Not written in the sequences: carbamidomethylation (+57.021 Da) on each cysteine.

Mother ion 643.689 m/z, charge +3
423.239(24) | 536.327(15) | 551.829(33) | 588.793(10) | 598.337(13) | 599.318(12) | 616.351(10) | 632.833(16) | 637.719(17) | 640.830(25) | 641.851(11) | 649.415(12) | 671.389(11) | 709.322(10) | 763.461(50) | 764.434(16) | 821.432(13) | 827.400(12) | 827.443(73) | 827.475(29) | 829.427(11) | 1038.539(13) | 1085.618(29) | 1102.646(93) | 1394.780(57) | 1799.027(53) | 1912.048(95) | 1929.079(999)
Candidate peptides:
* ERIEAVEPNKNLITFR: 99%
Modifications: none
Calculated monoisotopic mass: 1928.0480 Da
Intensity explained: 79%
Bond coverage: 8 of 15
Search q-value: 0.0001
From protein: MLP-like protein 28 (MLP28, Q9SSK9)
Protein's organism: Arabidopsis thaliana
Residues the ladder does not order: E1-A5, P8-N9, T14-R16
Identified fragments: 1929.08 p, 1102.65 y9, 827.44 b7, 763.46 y6, 551.83 y9++, 1085.62 y9-NH3, 640.83 b11++, 423.24 y3, 536.33 y4, 1038.54 b9, 649.42 y5, 599.32 b5, 616.35 y10++

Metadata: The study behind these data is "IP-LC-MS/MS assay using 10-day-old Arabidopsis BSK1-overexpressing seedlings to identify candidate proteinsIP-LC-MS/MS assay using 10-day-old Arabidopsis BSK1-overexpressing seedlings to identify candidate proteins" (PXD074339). Biological source: Arabidopsis thaliana. Sample details: material: seedlings; time: 10 days; extract: anti-GFP immunoprecipitation. The proteins underwent trypsin digestion. The mass spectrometer used was timsTOF Pro, with CID as the fragmentation method.